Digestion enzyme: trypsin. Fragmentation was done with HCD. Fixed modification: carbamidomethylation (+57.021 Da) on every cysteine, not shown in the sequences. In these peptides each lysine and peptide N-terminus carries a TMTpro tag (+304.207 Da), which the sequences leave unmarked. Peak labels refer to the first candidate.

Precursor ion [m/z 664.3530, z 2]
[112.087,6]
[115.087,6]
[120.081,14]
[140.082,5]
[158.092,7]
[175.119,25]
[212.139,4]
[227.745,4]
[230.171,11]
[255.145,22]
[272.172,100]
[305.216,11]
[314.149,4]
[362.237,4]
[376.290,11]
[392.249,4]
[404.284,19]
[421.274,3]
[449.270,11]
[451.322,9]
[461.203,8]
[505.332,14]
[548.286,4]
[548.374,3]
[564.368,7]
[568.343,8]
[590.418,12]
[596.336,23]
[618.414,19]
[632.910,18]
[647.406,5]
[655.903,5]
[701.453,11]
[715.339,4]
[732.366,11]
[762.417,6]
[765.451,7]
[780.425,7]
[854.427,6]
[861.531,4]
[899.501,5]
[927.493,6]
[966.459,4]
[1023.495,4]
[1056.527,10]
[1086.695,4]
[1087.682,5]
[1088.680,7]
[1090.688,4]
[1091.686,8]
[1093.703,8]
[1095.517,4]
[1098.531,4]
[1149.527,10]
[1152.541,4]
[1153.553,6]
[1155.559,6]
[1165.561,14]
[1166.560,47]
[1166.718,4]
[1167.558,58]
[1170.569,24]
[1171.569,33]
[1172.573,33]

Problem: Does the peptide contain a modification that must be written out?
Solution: No.

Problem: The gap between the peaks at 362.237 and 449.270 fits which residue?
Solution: Between the peaks lies a gap of 87.033, matching serine (S), for which the residue mass is 87.032.

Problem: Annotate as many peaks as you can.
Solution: 272.172 -> y2; 175.119 -> y1; 596.336 -> b3; 255.145 -> y2-NH3; 120.081 -> immonium F; 305.216 -> whole tag; 732.366 -> y6; 449.270 -> b2; 1056.527 -> b7; 461.203 -> PSFE internal; 568.343 -> a3; 780.425 -> b5; 158.092 -> y1-NH3; 927.493 -> b6; 112.087 -> immonium R-NH3; 762.417 -> b5-H2O; 362.237 -> b1; 715.339 -> y6-NH3; 548.286 -> y4; 966.459 -> y8; 421.274 -> a2

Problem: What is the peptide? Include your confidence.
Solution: GSFPSFEPR
Confidence: 0.99

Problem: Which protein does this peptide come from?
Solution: Membrane-associated tyrosine- and threonine-specific cdc2-inhibitory kinase (PKMYT1, Q99640), residues 478 to 486.

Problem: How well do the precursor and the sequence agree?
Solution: Calc. m/z 664.3519, error +1.6 ppm.